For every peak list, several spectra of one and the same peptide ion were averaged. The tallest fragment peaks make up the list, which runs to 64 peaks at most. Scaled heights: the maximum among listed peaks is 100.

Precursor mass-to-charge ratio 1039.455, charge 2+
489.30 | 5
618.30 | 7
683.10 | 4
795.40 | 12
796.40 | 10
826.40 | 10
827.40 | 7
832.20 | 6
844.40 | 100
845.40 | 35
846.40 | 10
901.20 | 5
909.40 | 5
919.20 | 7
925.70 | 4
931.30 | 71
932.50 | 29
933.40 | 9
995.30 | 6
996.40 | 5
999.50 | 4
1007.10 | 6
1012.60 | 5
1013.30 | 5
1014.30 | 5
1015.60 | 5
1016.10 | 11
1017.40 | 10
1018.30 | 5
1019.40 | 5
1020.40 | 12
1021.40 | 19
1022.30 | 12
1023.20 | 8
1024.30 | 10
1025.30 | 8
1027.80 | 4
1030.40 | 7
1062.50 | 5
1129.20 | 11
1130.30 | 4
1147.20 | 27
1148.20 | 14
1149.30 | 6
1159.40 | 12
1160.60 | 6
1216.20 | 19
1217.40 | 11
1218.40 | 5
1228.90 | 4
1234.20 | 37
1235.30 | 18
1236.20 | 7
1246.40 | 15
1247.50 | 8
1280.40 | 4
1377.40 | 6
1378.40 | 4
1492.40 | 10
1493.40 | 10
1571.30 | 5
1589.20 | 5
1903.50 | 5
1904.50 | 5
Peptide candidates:
#1 EIDEVDMSDLSPEEQWR	99%
Modified residues: none
Molecular formula: C87H132N22O35S
Share of listed intensity explained: 63%
Residues the ladder does not order: E1-V5, D9-L10, P12-E13, Q15-W16
Peak assignments: y3 489.30; y4 618.30; b6-H2O 683.10; b7 832.20; y6 844.40; y6 M+1 845.40; b8-H2O 901.20; b8 919.20; y7 931.30; b9-H2O 1016.10; p-H2O++ 1030.40; b10-H2O 1129.20; b10-H2O M+1 1130.30; b10 1147.20; b10 M+1 1148.20; y9 1159.40; y9 M+1 1160.60; b11-H2O 1216.20; b11 1234.20; b11 M+1 1235.30; y10 1246.40; y10 M+1 1247.50; y11 1377.40; y11 M+1 1378.40; y12 1492.40; y12 M+1 1493.40; b16 1903.50; b16 M+1 1904.50

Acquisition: Taxon: Rattus norvegicus. Method used for fragmentation: CID. Fragment masses are of low resolution, good to about 0.5 m/z.